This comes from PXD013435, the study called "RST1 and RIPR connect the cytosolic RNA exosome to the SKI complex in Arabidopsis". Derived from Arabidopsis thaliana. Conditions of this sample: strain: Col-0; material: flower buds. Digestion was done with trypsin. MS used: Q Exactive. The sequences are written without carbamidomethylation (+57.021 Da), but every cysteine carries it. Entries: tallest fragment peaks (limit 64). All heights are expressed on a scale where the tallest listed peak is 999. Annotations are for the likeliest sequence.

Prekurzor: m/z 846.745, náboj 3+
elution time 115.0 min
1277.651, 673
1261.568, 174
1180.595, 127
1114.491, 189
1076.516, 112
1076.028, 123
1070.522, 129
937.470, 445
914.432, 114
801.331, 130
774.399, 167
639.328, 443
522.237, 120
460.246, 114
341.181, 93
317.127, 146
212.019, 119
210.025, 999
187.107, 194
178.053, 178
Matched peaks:
317.127,b3
341.181,internal-PDK
460.246,y4
522.237,b9^2
639.328,y11^2
774.399,y7
801.331,b7
914.432,b8
937.470,y8
1076.028,y18^2
1114.491,b10
1180.595,y10
1261.568,b11
1277.651,y11
Sequences that fit:
#1 MANAHEFIEAFPDKYNTVVGER | firm, 99%
Modifications: none
Monoisotopic mass: 2537.2009 Da
Matched intensity: 64%
Precursor neutral mass: 2537.213 Da